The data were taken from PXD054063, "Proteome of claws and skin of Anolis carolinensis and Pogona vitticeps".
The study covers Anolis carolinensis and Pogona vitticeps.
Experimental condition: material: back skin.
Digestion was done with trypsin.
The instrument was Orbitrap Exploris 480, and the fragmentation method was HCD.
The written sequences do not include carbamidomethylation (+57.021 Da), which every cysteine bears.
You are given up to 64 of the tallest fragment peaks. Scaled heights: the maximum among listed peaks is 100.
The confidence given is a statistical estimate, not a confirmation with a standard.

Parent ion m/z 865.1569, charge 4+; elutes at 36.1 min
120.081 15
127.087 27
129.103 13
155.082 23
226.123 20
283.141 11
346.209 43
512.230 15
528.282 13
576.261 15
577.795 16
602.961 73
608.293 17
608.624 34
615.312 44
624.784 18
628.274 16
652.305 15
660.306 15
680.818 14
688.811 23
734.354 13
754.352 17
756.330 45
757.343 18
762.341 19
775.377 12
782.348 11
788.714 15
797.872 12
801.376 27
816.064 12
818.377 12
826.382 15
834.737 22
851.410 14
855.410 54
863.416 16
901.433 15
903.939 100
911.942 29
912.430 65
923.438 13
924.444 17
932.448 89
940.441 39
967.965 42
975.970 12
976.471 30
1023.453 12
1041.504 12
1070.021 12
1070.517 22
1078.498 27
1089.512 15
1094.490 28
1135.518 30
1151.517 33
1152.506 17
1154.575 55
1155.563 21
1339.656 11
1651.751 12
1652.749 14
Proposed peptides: no reliable match
Neutral mass: 3456.598 Da